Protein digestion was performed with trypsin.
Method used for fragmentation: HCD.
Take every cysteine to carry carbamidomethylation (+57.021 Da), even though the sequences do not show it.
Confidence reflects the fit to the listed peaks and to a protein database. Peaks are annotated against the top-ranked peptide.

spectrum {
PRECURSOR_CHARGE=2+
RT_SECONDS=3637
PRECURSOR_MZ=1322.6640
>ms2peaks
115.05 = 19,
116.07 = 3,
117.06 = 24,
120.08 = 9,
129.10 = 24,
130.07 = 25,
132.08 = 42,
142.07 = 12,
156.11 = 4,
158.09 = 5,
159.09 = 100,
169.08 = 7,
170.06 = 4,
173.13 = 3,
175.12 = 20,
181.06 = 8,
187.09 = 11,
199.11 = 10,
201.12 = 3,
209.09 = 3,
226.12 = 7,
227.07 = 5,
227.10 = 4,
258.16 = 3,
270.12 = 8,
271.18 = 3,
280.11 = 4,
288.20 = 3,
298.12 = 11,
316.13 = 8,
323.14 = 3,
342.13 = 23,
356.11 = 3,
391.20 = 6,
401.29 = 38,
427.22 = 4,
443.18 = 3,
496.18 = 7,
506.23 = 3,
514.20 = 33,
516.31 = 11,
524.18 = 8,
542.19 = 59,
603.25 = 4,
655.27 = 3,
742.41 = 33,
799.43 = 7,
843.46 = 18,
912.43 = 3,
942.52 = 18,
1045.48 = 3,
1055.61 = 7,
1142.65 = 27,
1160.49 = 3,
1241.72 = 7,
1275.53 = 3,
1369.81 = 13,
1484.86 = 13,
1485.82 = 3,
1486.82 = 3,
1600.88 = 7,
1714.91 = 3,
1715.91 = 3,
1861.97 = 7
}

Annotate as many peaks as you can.
y1 = 175.12, y2 = 288.20, y3 = 401.29, y4 = 516.31, y6 = 742.41, y7 = 843.46, y8 = 942.52, y9 = 1055.61, y10 = 1142.65, y11 = 1241.72, y12 = 1369.81, y15 = 1714.91, y16 = 1861.97, b2 = 227.07, b3 = 356.11, b4 = 542.19, b5 = 655.27, b8 = 1045.48, b9 = 1160.49, b10 = 1275.53, y1-NH3 = 158.09, y2-NH3 = 271.18, b4-H2O = 524.18, b7-H2O = 912.43, a4 = 514.20, int SI-CO = 173.13, int TP = 199.11, int SI = 201.12, int PE-H2O = 209.09, int PE = 227.10, int EW-H2O = 298.12, int EW = 316.13, int PED = 342.13, int KFD = 391.20, int VTPE = 427.22, int TPED = 443.18, immonium F = 120.08, immonium W = 159.09, y15 iso1 = 1715.91

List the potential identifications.
[Gln->pyro-Glu]-QDEWIKFDDDKVSIVTPEDILR
Confidence in the match: very strong

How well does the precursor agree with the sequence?
The m/z should be 1322.6607 in theory, so the error is +2.5 ppm.

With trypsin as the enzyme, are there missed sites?
missed=2; after K6 and K11.

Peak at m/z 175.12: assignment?
Ion: y1. m/z: 175.12. Corresponds to the last residue (R), charge 1+.